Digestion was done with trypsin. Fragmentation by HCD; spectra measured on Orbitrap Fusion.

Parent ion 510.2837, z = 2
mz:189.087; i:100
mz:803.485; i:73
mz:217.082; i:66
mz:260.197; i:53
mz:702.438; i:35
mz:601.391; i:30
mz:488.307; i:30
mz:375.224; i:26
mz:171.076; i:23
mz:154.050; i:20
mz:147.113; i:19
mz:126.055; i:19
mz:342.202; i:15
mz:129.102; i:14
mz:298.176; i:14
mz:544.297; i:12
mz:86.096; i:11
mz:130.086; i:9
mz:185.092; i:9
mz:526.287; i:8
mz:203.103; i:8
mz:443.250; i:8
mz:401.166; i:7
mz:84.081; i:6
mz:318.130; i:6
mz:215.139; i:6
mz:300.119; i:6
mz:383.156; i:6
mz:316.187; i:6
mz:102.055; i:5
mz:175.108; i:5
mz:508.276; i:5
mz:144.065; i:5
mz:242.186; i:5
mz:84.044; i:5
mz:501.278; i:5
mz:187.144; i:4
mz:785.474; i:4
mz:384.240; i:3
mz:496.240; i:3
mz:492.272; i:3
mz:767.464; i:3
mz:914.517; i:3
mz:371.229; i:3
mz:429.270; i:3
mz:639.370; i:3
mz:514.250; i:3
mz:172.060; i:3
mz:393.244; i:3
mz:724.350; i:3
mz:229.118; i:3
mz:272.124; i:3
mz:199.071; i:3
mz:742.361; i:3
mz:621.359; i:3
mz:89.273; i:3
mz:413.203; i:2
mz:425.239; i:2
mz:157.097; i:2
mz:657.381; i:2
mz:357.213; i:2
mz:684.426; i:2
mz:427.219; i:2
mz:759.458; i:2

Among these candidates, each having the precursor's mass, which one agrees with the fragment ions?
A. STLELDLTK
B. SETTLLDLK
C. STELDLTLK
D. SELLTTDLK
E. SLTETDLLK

Answer: B, SETTLLDLK. Looking at matched b and y ions, we get 3 for A, 9 for B, 5 for C, 7 for D and 3 for E.

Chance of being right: 99%
Annotated peaks: 189.09 = a2; 803.49 = y7; 217.08 = b2; 260.20 = y2; 702.44 = y6; 601.39 = y5; 488.31 = y4; 375.22 = y3; 147.11 = y1; 342.20 = int(LLD); 129.10 = y1-H2O; 298.18 = int(TTL-H2O); 86.10 = imm. L/I; 130.09 = y1-NH3; 185.09 = int(TT-H2O); 203.10 = int(TT); 443.25 = int(TLLD); 401.17 = b4-H2O; 84.08 = imm. K-NH3; 318.13 = b3; 215.14 = int(TL); 300.12 = b3-H2O; 316.19 = int(TTL); 102.06 = imm. E; 175.11 = int(TT-CO); 242.19 = y2-H2O; 84.04 = imm. E-H2O; 501.28 = precursor-H2O 2+; 187.14 = int(TL-CO); 785.47 = y7-H2O; 914.52 = y8-H2O; 429.27 = int(TTLL); 514.25 = b5-H2O; 393.24 = y7-H2O 2+; 229.12 = int(LD); 199.07 = b2-H2O; 742.36 = b7-H2O; 357.21 = y3-H2O; 684.43 = y6-H2O